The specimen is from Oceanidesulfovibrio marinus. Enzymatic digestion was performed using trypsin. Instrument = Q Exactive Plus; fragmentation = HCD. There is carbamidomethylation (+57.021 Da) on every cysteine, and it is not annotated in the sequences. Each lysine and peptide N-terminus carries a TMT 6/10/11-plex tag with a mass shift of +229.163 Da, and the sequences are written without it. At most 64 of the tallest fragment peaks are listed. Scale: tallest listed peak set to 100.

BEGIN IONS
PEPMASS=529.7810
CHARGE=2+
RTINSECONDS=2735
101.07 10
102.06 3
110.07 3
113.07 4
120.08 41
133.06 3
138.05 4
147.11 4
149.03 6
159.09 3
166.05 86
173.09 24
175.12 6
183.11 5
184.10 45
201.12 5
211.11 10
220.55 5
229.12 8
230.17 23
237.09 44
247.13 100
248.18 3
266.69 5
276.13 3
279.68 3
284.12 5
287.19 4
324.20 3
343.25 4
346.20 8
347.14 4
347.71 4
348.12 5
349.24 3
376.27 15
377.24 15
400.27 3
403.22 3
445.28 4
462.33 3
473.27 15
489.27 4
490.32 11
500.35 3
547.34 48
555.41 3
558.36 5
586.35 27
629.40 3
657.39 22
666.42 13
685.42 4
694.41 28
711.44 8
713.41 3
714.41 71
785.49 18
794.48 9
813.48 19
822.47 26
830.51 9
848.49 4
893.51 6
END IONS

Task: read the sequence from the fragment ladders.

The precursor has m/z 529.7810 and charge 2+, which gives a neutral mass of 1057.547 Da.

b ions read from the N-terminal end; the starting point is a proton (1.007):
b1 377.24: +376.23 = F with the terminal +229.16
b2 490.32: +113.08 = L/I
b3 547.34: +57.02 = G
b4 694.41: +147.07 = F
b5 822.47: +128.06 = Q
b6 893.51: +71.04 = A
Difference between MH+ less water and the last b ion: 147.03 = M(+15.99)

The peptide assignment is FIGFQAM(+15.99), for which the calculated mass is 1057.547 Da. The ladders do not distinguish L from I.

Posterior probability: 99%
Fragment matches: 166.05: y_1 | 237.09: y_2 | 377.24: b_1 | 490.32: b_2 | 547.34: b_3 | 694.41: b_4 | 822.47: b_5 | 893.51: b_6 | 102.06: y_1-CH4SO | 173.09: y_2-CH4SO | 347.14: y_3-H2O | 348.12: y_3-NH3 | 349.24: a_1 | 462.33: a_2 | 666.42: a_4 | 794.48: a_5 | 101.07: imm. Q | 120.08: imm. F | 230.17: cleaved tag